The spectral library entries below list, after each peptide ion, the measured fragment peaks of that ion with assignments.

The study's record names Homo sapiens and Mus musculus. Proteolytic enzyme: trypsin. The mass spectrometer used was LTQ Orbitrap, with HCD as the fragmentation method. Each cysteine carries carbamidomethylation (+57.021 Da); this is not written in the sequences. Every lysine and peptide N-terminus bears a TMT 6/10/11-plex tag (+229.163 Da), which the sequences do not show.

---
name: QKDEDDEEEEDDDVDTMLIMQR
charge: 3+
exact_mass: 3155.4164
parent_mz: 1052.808
mz: [175.118, 176.159, 178.350, 230.170, 233.095, 259.092, 260.105, 286.150, 303.177, 330.233, 358.228, 415.760, 417.190, 434.217, 480.281, 537.794, 547.300, 595.307, 645.830, 659.828, 660.331, 660.383, 673.386, 710.351, 724.349, 788.870, 791.425, 830.511, 892.472, 911.906, 917.454, 1007.498, 1008.501, 1025.931, 1026.432, 1032.482, 1106.567, 1221.592, 1222.594, 1338.621]
abundance: [0.696, 0.147, 0.461, 1.000, 0.148, 0.134, 0.148, 0.220, 0.143, 0.153, 0.265, 0.714, 0.183, 0.301, 0.187, 0.454, 0.209, 0.861, 0.158, 0.234, 0.328, 0.251, 0.180, 0.193, 0.304, 0.209, 0.131, 0.161, 0.655, 0.185, 0.133, 0.215, 0.235, 0.177, 0.361, 0.248, 0.256, 0.171, 0.201, 0.142]
ann: ["y1", null, null, "tag ion", "int TM", "int EE", "int MQ", "y2-17", "y2", "a1", "b1", "b3^2", "y3-17", "y3", "b4^2", "b5^2", "y4", "b6^2", null, "b7^2", "b7^2 isotope", "y5", null, null, "b8^2", "b9^2", "y6", "b3", "y7", null, null, "y8", "y8 isotope", "b13^2", "b13^2 isotope", null, "y9", "y10", "y10 isotope", null]
Chance of being right: 0.99

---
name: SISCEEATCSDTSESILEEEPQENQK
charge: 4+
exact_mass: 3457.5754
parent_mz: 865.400
mz: [133.043, 178.349, 199.071, 217.081, 226.118, 230.170, 241.081, 243.133, 259.092, 286.103, 304.113, 317.202, 355.160, 376.276, 430.286, 464.144, 468.220, 486.768, 487.307, 499.307, 504.334, 517.318, 586.339, 618.376, 649.353, 677.347, 747.418, 778.395, 806.390, 858.450, 875.477, 907.438, 935.432, 955.505, 972.529, 1006.469, 1089.506, 1101.571, 1107.516, 1469.601]
abundance: [0.165, 0.213, 0.151, 0.160, 0.284, 0.540, 0.269, 0.189, 0.242, 0.216, 0.132, 0.178, 0.155, 0.544, 0.328, 0.106, 0.102, 0.248, 0.119, 0.104, 0.330, 0.434, 0.177, 0.515, 0.136, 0.431, 0.482, 0.195, 0.810, 0.122, 0.110, 0.217, 0.933, 0.129, 1.000, 0.636, 0.242, 0.126, 0.296, 0.102]
ann: ["Imm-C(cam)", null, "int DT-18", "int DT", "int PQ", "tag ion", "int EE-18", "int LE", "int EE", "int SDT-18", "int SDT", "b1", "int EPQ", "y1", "b2", "int TCSD", null, "y6^2", "y2-17", "b3-18", "y2", "b3", null, "y3", "a4", "b4", "y4", "a5", "b5", "y5-17", "y5", "a6", "b6", "y6-17", "y6", "b7", "b8-18", "y7", "b8", "b11"]
Chance of being right: 0.99

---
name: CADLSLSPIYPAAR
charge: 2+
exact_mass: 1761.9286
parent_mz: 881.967
mz: [136.076, 158.092, 169.097, 175.119, 178.346, 183.149, 211.144, 229.129, 230.170, 240.134, 298.176, 354.213, 362.206, 390.201, 397.219, 414.246, 433.243, 461.238, 560.282, 576.264, 577.309, 689.348, 758.369, 776.380, 787.445, 871.454, 874.477, 889.463, 958.485, 976.496, 987.560, 1074.592, 1186.631, 1187.675, 1302.702, 1373.738, 1533.769, 1604.804, 1605.805, 1607.814]
abundance: [0.115, 0.085, 0.147, 0.427, 0.102, 0.136, 0.122, 0.089, 0.548, 0.133, 0.082, 0.091, 0.336, 0.401, 0.352, 0.323, 0.119, 0.159, 0.141, 1.000, 0.136, 0.344, 0.192, 0.527, 0.257, 0.111, 0.185, 0.236, 0.316, 0.412, 0.116, 0.219, 0.103, 0.620, 0.126, 0.178, 0.097, 0.083, 0.195, 0.221]
ann: ["Imm-Y", "y1-17", "int PA", "y1", null, "int PI-28", "int PI", "y2-17", "tag ion", "int PAA", "int LSP", null, "a1", "b1", "y4-17", "y4", "a2", "b2", "y5-17", "b3", "y5", "b4", "b5-18", "b5", "y7", "b6-18", "y8", "b6", "b7-18", "b7", "y9", "y10", "b9", "y11", "y12", "y13", null, null, null, null]
Chance of being right: 0.99